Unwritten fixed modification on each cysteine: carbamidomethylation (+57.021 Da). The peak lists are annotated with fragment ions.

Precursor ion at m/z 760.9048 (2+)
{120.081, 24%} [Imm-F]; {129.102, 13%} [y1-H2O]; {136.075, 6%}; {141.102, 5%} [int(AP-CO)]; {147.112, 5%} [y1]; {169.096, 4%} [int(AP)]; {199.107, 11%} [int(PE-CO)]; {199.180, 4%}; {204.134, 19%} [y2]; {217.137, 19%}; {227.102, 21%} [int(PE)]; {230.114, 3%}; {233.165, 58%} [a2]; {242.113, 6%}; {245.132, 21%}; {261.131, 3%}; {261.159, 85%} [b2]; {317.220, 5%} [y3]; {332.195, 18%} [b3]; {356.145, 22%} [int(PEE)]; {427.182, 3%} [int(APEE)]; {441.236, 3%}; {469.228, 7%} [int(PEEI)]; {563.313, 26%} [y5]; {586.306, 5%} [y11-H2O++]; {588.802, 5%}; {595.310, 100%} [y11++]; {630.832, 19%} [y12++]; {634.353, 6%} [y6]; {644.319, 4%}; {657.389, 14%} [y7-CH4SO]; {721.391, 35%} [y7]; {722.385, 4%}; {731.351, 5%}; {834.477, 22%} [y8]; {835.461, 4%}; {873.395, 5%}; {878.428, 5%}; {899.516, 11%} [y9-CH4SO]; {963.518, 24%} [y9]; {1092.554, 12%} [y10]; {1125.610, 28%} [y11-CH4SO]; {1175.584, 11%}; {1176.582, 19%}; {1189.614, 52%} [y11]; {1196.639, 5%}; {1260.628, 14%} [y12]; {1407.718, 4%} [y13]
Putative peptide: LFAPEEISAM[Oxidation]VLGK [0.99]
Modifications: oxidation on M10
Chemical formula: C69H113N15O21S
Monoisotopic mass: 1519.7956 Da
Mass error: -0.4 ppm
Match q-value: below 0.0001
Protein match: Endoplasmic reticulum chaperone BIP (NEZAVI_LOCUS11032, A0A9P0HHD9)
Location: 137-150
Protein's organism: Nezara viridula
Observed mass: 1519.795 Da
Order not shown by the fragments: M10-V11

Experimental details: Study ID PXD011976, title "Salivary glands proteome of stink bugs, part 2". Sample origin: Nezara viridula. Digest: trypsin. The instrument used was Q Exactive Plus.